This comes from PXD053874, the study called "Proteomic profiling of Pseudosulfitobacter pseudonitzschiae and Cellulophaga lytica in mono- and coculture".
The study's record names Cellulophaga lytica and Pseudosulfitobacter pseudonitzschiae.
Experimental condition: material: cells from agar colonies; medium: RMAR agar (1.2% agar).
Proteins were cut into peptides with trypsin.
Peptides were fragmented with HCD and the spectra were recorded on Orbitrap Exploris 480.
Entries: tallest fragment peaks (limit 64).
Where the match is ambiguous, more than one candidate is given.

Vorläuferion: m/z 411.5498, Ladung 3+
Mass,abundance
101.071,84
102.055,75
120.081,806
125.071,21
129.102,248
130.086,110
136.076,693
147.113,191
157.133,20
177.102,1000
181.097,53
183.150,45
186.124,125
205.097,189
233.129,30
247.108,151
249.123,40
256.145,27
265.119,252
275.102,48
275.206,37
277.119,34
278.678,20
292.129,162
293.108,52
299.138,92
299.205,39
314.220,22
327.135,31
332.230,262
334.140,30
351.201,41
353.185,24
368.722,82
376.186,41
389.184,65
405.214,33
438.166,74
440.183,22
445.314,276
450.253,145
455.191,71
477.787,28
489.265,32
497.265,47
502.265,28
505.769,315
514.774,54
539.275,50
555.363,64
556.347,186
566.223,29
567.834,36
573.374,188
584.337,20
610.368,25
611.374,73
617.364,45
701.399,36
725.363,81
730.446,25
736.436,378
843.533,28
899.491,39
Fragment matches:
* 101.07 = immonium Q
* 102.06 = immonium E
* 120.08 = immonium F
* 129.10 = y1-H2O
* 130.09 = y1-NH3
* 136.08 = immonium Y
* 147.11 = y1
* 177.10 = a2
* 186.12 = internal GK
* 205.10 = b2
* 249.12 = internal FE-CO
* 275.21 = y2
* 277.12 = internal FE
* 278.68 = y5-NH3²⁺
* 292.13 = internal YQ
* 299.14 = internal YY-CO
* 314.22 = y3-H2O
* 327.14 = internal YY
* 332.23 = y3
* 334.14 = b3
* 368.72 = y6²⁺
* 405.21 = internal YQI
* 440.18 = internal FEY
* 445.31 = y4
* 450.25 = y7²⁺
* 455.19 = internal YYQ
* 505.77 = y8-H2O²⁺
* 514.77 = y8²⁺
* 556.35 = y5-NH3
* 573.37 = y5
* 736.44 = y6
* 899.49 = y7
Call: GFEYYQIGKK
Conf.: 99%
Calculated monoisotopic mass: 1231.6237 Da
Precursor mass error: +3.1 ppm
Protein match: UDP-glucose 6-dehydrogenase (Celly_2639, F0R9W1)
Residues: 433-442
Neutral mass: 1231.628 Da
Stretches of unproven order: G1-F2